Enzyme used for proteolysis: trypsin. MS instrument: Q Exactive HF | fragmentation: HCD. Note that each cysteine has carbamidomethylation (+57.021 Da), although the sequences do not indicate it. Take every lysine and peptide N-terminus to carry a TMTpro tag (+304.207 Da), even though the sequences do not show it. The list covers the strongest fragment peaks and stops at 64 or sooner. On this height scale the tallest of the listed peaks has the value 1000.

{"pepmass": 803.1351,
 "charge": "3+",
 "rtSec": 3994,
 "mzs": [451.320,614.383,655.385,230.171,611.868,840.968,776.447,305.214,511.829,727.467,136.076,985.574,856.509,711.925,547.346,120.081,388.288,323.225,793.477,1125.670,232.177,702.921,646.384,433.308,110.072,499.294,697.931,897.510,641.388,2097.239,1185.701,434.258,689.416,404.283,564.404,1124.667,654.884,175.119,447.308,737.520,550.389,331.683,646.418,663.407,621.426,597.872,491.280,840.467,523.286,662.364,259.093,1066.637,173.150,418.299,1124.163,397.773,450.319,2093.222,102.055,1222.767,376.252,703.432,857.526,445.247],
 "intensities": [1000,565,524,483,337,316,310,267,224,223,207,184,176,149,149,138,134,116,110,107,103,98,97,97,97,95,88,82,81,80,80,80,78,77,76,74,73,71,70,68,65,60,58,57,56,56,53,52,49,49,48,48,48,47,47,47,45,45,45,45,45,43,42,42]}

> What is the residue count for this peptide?
13 residues long.

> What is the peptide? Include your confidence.
KGVEAESIEELYK (0.99)

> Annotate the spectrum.
y1: 451.32
y2: 614.38
b7++: 655.39
b6++: 611.87
b10++: 840.97
b9++: 776.45
cleaved tag: 305.21
b4++: 511.83
y3: 727.47
Y immonium: 136.08
y4: 856.51
b8++: 711.93
b5++: 547.35
b8-H2O++: 702.92
b7-H2O++: 646.38
y1-H2O: 433.31
b11++: 897.51
b3++: 447.31
b1: 737.52
int. EE: 259.09
b2++: 397.77
E immonium: 102.06

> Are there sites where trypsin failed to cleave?
1, C-terminal to K1.